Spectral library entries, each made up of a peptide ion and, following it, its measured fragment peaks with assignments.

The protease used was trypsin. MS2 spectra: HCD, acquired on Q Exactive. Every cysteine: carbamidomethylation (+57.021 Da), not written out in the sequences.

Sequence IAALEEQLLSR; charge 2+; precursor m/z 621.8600
86.093(1.8)
86.097(100.0) <imm(L/I)>
96.902(2.1)
96.909(1.9)
101.071(3.7) <imm(Q)>
102.055(11.2) <imm(E)>
110.072(2.5)
120.081(7.7)
129.102(20.3)
130.086(8.1)
136.076(9.7)
143.117(2.3)
147.113(11.6)
157.133(8.3) <a2>
159.077(3.0)
175.119(5.8) <y1>
183.113(6.8)
185.129(6.0) <b2>
187.071(3.3)
197.128(1.5)
199.181(2.8)
201.087(2.7)
201.123(12.9)
215.139(6.0)
221.128(1.4)
226.118(2.8)
227.175(2.8)
228.133(3.0)
229.118(18.8)
231.097(2.3)
243.133(5.9)
244.130(3.7)
246.180(5.5)
256.165(4.2) <b3>
259.093(3.2)
275.207(6.2)
284.123(6.2)
300.154(4.2)
359.265(6.0)
372.175(1.5) <internal-LEE>
412.219(5.4)
472.349(4.2)
535.263(3.1)
558.325(17.7)
606.302(4.0)
657.392(3.1)
658.394(3.1)
707.346(7.5)
720.356(7.1)
745.414(2.9) <y6>
787.433(3.3)
813.517(6.2)
817.432(3.3)
833.439(7.2)
834.439(10.0)
874.457(2.8) <y7>
897.448(2.5)
915.469(2.8)
916.473(3.8)
942.559(2.7)
947.531(2.4)
1013.597(6.2)
1058.579(2.2) <y9>
1128.620(4.9)
Estimated probability: 90%

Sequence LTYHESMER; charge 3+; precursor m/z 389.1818
84.045(18.5) <imm(E-H2O)>
84.081(62.9)
86.097(100.0) <imm(L/I)>
87.056(6.9)
88.039(2.4)
96.905(3.9)
98.984(6.9)
101.071(7.1)
102.055(7.8) <imm(E)>
110.071(47.8) <imm(H)>
118.930(1.7)
120.081(43.5)
129.093(2.7)
129.102(63.8)
130.087(15.4)
131.082(2.0)
136.076(30.3) <imm(Y)>
141.066(1.8)
142.123(7.6)
145.097(8.4)
147.113(21.4)
155.117(2.2)
158.093(9.0) <y1-NH3>
166.062(1.8)
169.133(1.6)
171.773(1.8)
175.119(38.3) <y1>
177.102(3.1)
187.144(12.4) <a2>
205.099(2.1)
215.138(3.3) <b2>
219.150(2.3)
226.156(3.6)
237.122(13.3)
244.165(7.8)
246.156(18.4)
262.083(2.2)
267.109(2.7) <internal-HE>
301.128(3.5) <internal-YH>
304.162(2.7) <y2>
312.177(2.2)
316.158(2.2)
316.345(1.9)
345.225(2.5)
352.869(4.2)
370.839(2.1)
370.882(4.2)
375.199(9.6)
380.686(2.2)
381.228(2.0)
392.218(2.5)
394.673(19.1) <y6²⁺>
402.176(3.9) <internal-TYH>
446.236(17.4)
487.323(8.7)
522.232(9.3) <y4>
573.288(2.5)
630.312(8.9)
650.280(2.3)
650.385(14.1)
651.276(21.4) <y5>
788.334(9.4) <y6>
1186.033(2.2)
Estimated probability: 99%

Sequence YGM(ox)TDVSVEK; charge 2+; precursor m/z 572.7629
84.045(5.5) <imm(E-H2O)>
84.081(17.7) <imm(K-NH3)>
86.097(12.8)
88.040(11.5) <imm(D)>
91.055(3.1)
96.906(12.1)
101.071(3.0)
102.055(6.2) <imm(E)>
105.019(2.7)
110.071(10.7)
110.861(2.5)
115.087(2.6)
120.081(21.1)
129.102(23.5) <y1-H2O>
130.086(4.9) <y1-NH3>
136.076(100.0) <imm(Y)>
147.112(15.8) <y1>
159.076(3.4)
175.087(2.8)
175.119(13.7)
182.044(5.9)
187.109(2.4)
188.038(3.0)
193.097(3.8) <a2>
205.064(3.2)
217.097(5.5)
221.092(16.4) <b2>
230.113(5.8)
234.123(33.8)
235.145(3.5)
240.132(3.2)
245.094(4.0)
255.143(2.7)
258.144(10.6) <y2-H2O>
262.118(10.6)
263.068(3.8)
272.171(53.4)
276.156(12.4) <y2>
277.119(2.9)
278.657(2.5)
285.134(5.4)
304.128(4.0) <b3-CH4SO>
332.127(3.0)
338.183(3.5)
368.126(3.7) <b3>
375.223(3.2) <y3>
408.697(2.9)
415.419(3.2)
453.713(3.7) <y8-H2O²⁺>
462.253(13.1) <y4>
561.323(5.9) <y5>
676.352(5.6) <y6>
718.353(4.4)
727.848(3.0)
754.343(14.6)
777.396(15.2) <y7>
830.272(3.0)
860.425(5.8)
881.419(3.5)
883.393(17.7)
884.378(6.2)
917.451(4.8) <y9-CH4SO>
981.452(3.2) <y9>
1034.421(3.1)
Estimated probability: 99%